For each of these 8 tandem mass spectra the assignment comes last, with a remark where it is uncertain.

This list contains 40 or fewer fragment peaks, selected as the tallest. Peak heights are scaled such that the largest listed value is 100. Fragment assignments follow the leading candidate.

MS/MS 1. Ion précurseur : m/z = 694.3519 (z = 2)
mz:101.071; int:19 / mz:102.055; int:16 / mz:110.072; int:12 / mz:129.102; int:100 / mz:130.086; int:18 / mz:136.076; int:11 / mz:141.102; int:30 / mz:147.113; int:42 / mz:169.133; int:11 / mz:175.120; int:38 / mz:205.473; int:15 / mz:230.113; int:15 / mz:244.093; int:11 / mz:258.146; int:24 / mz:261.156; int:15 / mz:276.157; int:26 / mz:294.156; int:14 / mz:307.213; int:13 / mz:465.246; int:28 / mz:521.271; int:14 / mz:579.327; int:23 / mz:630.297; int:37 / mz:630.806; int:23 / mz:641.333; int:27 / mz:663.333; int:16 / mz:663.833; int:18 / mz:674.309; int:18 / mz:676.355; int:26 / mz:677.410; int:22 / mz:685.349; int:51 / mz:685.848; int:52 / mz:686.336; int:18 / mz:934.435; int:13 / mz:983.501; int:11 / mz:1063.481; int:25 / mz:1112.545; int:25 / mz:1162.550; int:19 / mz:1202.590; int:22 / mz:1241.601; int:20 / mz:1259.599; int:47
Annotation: -
Sequence: not identified

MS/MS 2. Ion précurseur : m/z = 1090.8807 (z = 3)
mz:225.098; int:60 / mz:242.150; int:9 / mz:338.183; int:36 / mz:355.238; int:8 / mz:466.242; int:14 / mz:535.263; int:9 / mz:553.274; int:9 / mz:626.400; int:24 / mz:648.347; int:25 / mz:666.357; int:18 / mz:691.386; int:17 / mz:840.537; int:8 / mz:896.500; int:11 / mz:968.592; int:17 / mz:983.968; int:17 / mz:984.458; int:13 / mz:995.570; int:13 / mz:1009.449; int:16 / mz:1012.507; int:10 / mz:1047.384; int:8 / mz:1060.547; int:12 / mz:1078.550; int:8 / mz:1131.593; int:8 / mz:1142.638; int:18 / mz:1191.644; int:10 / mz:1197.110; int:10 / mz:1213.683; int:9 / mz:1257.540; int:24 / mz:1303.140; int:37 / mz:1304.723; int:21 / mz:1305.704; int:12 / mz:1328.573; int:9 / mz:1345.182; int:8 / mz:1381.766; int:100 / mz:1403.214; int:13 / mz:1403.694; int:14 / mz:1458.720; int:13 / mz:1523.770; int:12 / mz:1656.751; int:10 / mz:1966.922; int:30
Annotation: -
Sequence: no reliable match

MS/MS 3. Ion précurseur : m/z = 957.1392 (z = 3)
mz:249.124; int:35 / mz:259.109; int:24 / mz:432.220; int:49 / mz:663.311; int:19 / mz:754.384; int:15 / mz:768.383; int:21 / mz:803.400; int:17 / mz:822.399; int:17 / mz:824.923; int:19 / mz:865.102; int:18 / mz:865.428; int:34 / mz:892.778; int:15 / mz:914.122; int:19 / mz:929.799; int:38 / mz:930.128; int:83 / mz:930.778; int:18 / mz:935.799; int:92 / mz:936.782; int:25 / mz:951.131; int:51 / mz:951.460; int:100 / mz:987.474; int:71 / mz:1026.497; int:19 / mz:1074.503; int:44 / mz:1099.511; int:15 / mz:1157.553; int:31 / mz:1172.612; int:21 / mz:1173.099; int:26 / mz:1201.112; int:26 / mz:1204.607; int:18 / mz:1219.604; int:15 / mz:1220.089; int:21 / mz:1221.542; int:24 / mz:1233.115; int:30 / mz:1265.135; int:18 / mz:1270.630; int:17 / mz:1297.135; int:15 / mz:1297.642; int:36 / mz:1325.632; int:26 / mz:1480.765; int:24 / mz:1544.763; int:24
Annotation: -
Sequence: none found

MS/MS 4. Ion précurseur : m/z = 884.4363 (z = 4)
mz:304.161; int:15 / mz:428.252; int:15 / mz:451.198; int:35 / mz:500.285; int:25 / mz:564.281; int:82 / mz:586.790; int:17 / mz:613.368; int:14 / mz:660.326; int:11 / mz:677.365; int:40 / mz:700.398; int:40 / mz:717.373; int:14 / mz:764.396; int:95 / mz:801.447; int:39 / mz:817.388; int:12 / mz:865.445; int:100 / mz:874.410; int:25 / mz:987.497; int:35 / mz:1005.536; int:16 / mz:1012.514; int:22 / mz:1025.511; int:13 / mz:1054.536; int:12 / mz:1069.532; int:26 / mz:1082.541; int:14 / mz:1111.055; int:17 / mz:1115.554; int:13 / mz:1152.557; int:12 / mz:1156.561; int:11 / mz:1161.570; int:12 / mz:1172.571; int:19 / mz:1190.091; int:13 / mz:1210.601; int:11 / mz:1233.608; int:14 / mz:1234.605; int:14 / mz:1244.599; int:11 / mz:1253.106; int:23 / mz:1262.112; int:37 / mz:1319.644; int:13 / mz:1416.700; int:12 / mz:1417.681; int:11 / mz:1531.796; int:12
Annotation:
- y2, 304.161
- y3, 451.198
- y4, 564.281
- y5, 677.365
- y6, 764.396
- y7, 865.445
- y8, 1012.514
- y9, 1069.532
- y10, 1156.561
- b10, 1082.541
- b21^2+, 1111.055
- b22^2+, 1161.570
- b23^2+, 1190.091
- b24^2+, 1233.608
- b25^2+, 1262.112
- y4-CH4SO, 500.285
- y5-CH4SO, 613.368
- y5-NH3, 660.326
- y6-CH4SO, 700.398
- y7-CH4SO, 801.447
- y9-CH4SO, 1005.536
- b25-H2O^2+, 1253.106
- a10, 1054.536
Sequence: KLAEQ(-nh3)C(pam)GGLQGFLIFRSFGGGTGSGFTSLLM(ox)ER
Match confidence: very weak, 15%
Also possible: KLAEQC(pam)GGLQ(-nh3)GFLIFRSFGGGTGSGFTSLLM(ox)ER (very weak, 15%); anything else (moderate, 70%)

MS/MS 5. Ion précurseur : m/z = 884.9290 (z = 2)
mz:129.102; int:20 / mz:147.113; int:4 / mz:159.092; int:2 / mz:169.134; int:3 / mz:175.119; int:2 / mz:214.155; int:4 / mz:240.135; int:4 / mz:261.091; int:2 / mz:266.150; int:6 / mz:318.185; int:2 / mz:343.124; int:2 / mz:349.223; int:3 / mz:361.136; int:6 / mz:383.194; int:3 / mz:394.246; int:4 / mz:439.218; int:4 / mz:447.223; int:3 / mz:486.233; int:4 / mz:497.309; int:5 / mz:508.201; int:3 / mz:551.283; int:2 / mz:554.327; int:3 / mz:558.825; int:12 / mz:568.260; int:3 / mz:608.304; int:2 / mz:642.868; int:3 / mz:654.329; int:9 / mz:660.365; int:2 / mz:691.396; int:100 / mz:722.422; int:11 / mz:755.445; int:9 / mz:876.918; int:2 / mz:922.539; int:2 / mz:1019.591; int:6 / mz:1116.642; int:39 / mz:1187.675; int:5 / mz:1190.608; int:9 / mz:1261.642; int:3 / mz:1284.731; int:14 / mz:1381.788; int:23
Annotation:
- y1, 147.113
- y5, 608.304
- y10, 1190.608
- y11, 1261.642
- b3, 361.136
- b4, 508.201
- y1-H2O, 129.102
- b3-H2O, 343.124
Sequence: (cam)-STDFAPIKEDFGQEK
Match confidence: weak, 40%
Also possible: anything else (weak, 60%)

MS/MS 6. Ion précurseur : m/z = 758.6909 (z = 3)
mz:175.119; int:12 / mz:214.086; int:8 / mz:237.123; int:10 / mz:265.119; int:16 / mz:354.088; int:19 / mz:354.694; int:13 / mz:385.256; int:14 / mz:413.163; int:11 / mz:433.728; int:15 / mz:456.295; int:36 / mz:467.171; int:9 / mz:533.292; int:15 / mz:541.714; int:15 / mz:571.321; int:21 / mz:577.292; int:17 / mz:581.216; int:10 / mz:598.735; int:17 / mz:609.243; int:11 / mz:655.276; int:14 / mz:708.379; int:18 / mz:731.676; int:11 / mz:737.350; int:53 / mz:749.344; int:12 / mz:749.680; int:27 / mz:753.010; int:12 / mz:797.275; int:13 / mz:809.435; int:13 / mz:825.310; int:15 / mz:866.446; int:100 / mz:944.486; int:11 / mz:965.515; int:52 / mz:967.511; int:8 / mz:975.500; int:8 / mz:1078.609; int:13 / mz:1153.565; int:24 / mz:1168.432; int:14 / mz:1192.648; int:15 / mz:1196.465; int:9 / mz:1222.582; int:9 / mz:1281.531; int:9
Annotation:
- y1, 175.119
- y3, 385.256
- y4, 456.295
- y5, 571.321
- y6, 708.379
- y6^2+, 354.694
- y7, 809.435
- y8, 866.446
- y8^2+, 433.728
- y9, 965.515
- y10, 1078.609
- y11, 1192.648
- b5, 609.243
- b7, 825.310
- b7^2+, 413.163
- b9^2+, 541.714
- b10, 1196.465
- b10^2+, 598.735
- b11^2+, 655.276
- precursor-NH3^3+, 753.010
Sequence: M(ox)HD(-h2o)LNTDQENLVGTHDAPIR
Match confidence: moderate, 65%
Also possible: M(ox)HDLNTD(-h2o)QENLVGTHDAPIR (very weak, 10%); M(ox)HDLNT(-h2o)DQENLVGTHDAPIR (very weak, 5%); anything else (very weak, 20%)
Taxon: Homo sapiens

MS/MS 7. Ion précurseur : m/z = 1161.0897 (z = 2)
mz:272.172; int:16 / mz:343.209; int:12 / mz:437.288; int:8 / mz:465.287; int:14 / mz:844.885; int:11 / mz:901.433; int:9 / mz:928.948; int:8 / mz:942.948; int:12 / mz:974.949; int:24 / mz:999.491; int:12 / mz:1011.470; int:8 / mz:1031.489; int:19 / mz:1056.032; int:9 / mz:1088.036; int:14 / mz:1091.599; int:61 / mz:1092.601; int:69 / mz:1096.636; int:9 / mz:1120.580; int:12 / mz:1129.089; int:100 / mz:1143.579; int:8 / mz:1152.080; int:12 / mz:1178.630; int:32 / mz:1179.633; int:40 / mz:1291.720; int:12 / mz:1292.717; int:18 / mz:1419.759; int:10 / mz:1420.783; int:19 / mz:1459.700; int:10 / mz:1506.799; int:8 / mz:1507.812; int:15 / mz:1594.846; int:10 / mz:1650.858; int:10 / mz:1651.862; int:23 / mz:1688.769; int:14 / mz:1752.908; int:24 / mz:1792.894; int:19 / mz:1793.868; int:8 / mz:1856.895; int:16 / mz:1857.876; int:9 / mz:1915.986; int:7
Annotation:
- y8, 999.491
- y16, 1856.895
- y16^2+, 928.948
- b4, 465.287
- b13, 1459.700
- b15, 1688.769
- b15^2+, 844.885
- b16^2+, 901.433
- b17^2+, 974.949
- b18^2+, 1031.489
- b19^2+, 1088.036
- y16-CH4SO, 1792.894
- a4, 437.288
- precursor-CH4SO^2+, 1129.089
- precursor-H2O^2+, 1152.080
Sequence: IITHPNFNGNTLDNDIM(ox)LIK with a sodium ion in place of a proton (+21.982 Da) (unlocalised)
Match confidence: weak, 40%
Also possible: anything else (weak, 60%)

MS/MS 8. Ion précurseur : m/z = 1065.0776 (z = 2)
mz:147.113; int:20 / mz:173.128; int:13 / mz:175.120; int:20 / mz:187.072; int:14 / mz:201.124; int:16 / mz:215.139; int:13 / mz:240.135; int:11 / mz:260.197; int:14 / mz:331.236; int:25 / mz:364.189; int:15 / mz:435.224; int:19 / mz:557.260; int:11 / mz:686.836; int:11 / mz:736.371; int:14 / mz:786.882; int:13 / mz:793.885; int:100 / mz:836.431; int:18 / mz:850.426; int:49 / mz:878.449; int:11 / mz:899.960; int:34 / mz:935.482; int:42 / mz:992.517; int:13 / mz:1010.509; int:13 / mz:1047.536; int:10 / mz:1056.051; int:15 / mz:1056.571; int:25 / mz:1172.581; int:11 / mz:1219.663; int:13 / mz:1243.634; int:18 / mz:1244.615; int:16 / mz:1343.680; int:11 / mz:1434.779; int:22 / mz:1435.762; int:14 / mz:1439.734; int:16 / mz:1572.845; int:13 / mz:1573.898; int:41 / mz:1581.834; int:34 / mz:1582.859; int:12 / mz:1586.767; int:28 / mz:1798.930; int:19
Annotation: -
Sequence: no confident match

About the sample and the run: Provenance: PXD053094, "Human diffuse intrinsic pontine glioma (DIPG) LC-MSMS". The biological source of the sample is Homo sapiens. The study examines how H3.3K27M oncohistones drive CREB5/ID1 expression to sustain stem-like states in diffuse intrinsic pontine glioma cells, and how CREB5 cooperates with BRG1. Flag-tag immunoprecipitation coupled with mass spectrometry was used to identify interaction partners of a Flag-tagged bait, compared with an empty-vector control. Sample conditions: material: anti-Flag immunoprecipitate from whole-cell lysate; extract: Flag affinity pull-down, SDS-PAGE gel bands. The peptides result from digestion with trypsin. The spectra come from Q Exactive HF, and fragmentation was by HCD.